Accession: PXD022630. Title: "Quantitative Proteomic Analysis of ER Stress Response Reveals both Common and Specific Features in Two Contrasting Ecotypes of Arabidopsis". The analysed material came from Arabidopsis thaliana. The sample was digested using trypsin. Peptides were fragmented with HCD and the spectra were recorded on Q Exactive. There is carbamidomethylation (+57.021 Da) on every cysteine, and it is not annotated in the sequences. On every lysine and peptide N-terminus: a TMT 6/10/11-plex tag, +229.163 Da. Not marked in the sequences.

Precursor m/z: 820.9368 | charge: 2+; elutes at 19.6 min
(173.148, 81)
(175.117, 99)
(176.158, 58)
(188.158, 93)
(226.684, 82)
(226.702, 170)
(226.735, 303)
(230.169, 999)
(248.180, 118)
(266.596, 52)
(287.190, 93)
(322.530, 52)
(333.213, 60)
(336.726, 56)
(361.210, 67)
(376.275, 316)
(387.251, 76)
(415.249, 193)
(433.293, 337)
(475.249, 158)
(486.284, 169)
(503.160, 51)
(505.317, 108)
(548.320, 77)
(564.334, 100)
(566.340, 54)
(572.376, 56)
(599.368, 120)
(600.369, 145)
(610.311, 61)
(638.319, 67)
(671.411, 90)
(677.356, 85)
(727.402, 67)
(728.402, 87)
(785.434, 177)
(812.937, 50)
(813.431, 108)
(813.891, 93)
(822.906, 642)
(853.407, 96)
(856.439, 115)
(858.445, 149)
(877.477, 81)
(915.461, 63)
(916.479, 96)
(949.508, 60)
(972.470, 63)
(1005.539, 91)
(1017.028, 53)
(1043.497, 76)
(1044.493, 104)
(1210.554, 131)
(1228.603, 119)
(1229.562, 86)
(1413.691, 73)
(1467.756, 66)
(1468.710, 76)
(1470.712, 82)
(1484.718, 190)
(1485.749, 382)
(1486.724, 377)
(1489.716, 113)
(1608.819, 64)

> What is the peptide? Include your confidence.
GQALADEYGMK
Match confidence: confident

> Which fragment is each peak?
tag ion 230.17, b(1) 287.19, y(1) 376.28, a(2) 387.25, b(2) 415.25, b(3) 486.28, y(3) 564.33, b(4) 599.37, y(4) 727.40, b(6) 785.43, y(5) 856.44